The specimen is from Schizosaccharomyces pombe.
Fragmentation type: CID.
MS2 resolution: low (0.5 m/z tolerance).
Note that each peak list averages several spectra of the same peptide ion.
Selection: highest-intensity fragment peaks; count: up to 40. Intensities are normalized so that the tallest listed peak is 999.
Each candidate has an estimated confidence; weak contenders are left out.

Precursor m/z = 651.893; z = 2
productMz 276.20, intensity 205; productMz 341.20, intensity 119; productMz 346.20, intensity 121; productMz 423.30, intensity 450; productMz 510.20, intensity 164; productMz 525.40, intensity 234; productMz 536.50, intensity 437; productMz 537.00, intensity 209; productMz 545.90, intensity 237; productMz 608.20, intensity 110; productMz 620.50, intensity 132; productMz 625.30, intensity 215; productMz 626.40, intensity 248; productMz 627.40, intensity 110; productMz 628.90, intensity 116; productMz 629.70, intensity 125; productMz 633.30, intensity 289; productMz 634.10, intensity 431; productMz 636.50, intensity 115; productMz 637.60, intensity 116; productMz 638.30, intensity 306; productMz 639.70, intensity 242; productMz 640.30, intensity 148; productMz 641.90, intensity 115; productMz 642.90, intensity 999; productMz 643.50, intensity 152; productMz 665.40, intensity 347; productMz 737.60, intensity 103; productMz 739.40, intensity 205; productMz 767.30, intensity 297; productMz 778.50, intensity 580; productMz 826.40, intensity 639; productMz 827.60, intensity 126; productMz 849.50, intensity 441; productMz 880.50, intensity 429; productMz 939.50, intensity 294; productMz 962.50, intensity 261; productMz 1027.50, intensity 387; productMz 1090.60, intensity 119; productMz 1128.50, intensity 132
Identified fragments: 276.20 = y2; 423.30 = y3; 536.50 = y4; 665.40 = y5; 778.50 = y6; 849.50 = y7; 962.50 = y8; 1090.60 = y9; 545.90 = y9 2+; 341.20 = b3; 525.40 = b5; 638.30 = b6; 767.30 = b7; 880.50 = b8; 1027.50 = b9; 1128.50 = b10; 537.00 = y9-H2O 2+; 620.50 = b6-H2O; 642.90 = prec-H2O 2+
Peptide call: VLQIAIELFTR [high, 99%]
Elemental formula: C61H103N15O16; Theoretical neutral mass: 1301.7707 Da; Matched intensity: 60%; Organism: Schizosaccharomyces pombe; Residues the ladder does not order: V1-L2